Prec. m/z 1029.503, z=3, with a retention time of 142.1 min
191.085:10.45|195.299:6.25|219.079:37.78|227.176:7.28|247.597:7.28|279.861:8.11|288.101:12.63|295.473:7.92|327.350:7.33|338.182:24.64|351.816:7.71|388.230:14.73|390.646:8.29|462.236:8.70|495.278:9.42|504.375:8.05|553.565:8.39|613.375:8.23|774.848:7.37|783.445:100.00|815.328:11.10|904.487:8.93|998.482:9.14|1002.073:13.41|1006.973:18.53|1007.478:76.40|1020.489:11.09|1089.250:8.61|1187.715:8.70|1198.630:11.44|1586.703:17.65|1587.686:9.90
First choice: M[Oxidation]ASLANVGVITGELKDEEDEADPNAIVNR 0.60
Observed mass: 3085.487 Da
Interpreted peaks: 191.085 a2, 219.079 b2, 288.101 b3-H2O, 388.230 y3, 783.445 y7, 1007.478 y18++, 1586.703 y14

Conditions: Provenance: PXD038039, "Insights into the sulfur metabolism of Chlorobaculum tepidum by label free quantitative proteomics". The origin of the sample is Chlorobaculum tepidum TLS. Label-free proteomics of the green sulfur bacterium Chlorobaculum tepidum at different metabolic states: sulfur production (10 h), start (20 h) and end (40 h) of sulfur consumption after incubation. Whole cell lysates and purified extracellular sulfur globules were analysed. Sample details: material: whole cell lysate; time: 20 hours post incubation. Proteins were subjected to digestion with trypsin. Method used for fragmentation: HCD.